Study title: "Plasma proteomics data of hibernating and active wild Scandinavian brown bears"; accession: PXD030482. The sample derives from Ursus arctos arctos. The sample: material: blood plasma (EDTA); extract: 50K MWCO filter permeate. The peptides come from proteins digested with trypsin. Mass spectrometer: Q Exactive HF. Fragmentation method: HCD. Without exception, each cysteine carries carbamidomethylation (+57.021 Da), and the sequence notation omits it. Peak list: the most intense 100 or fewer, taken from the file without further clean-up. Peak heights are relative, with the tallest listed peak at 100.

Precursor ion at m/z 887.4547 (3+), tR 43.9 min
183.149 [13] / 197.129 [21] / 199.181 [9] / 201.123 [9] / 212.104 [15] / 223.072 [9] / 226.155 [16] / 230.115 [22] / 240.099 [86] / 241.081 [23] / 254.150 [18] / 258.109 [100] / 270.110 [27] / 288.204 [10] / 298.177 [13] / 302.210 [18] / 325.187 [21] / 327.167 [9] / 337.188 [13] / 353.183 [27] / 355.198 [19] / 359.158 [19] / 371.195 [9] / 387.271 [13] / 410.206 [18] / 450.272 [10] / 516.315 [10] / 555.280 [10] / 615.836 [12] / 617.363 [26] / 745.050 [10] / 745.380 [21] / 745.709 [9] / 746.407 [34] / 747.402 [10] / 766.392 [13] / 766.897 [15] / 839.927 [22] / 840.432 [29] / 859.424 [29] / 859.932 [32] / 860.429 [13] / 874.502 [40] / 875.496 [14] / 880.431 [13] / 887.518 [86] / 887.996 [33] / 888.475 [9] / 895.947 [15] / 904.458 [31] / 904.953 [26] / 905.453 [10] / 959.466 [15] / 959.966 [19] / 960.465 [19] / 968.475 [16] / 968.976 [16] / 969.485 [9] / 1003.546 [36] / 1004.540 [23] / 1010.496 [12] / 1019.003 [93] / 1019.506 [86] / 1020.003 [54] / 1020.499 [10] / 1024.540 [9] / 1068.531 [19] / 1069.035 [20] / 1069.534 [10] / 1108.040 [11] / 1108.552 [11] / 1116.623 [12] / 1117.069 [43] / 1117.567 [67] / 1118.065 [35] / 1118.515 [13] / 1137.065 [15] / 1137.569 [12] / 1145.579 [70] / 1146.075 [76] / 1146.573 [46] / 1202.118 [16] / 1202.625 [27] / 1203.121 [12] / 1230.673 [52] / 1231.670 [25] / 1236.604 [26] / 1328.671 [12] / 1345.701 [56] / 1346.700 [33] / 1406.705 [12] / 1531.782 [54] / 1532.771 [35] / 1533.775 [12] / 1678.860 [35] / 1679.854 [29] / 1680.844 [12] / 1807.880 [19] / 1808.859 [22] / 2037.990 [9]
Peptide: EQIGPVTQEFWDNLEKETEVLR (fairly confident, 90%)
PTMs: none
Elemental formula: C118H182N30O40
Calculated mass: 2659.3130 Da
Precursor mass error: +11.0 ppm
Explained intensity: 75%
Bond coverage: 19 of 21
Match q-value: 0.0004
Observed mass: 2659.342 Da
Interpreted peaks: 258.109 b2; 1019.003 y16++; 1019.506 y16++ 13C; 240.099 b2-H2O; 1146.075 y19++ 13C; 1145.579 y19++; 1117.567 y18++ 13C; 1345.701 y11; 1531.782 y12; 1020.003 y16++ 13C2; 1230.673 y10; 1146.573 y19++ 13C2; 1117.069 y18++; 874.502 y7; 1003.546 y8; 1678.860 y13; 1118.065 y18++ 13C2; 746.407 y6; 1346.700 y11 13C; 904.458 y14++; 1679.854 y13 13C; 840.432 y13++ 13C; 1202.625 y20++ 13C; 353.183 b3-H2O; 904.953 y14++ 13C; 617.363 y5; 1231.670 y10 13C; 241.081 b2-NH3; 230.115 a2; 839.927 y13++; 197.129 PV internal; 1069.035 y17++ 13C; 359.158 TQE internal; 959.966 y15-NH3++; 960.465 y15-NH3++ 13C; 1807.880 y14; 1068.531 y17++; 355.198 GPVT internal; 410.206 b4-H2O; 254.150 GPV internal; 968.475 y15++; 968.976 y15++ 13C; 1202.118 y20++; 1137.065 y19-NH3++; 766.897 y12++ 13C; 959.466 y15-H2O++; 895.947 y14-NH3++; 298.177 PVT internal; 766.392 y12++; 387.271 y3; 1203.121 y20++ 13C2; 1116.623 y9; 615.836 y10++; 1680.844 y13 13C2; 1137.569 y19-NH3++ 13C; 1328.671 y11-NH3; 1010.496 y16-NH3++; 555.280 PVTQE internal; 288.204 y2; 516.315 y4; 905.453 y14++ 13C2; 1069.534 y17++ 13C2; 1020.499 y16++ 13C3; 969.485 y15++ 13C2; 371.195 b3; 201.123 VT internal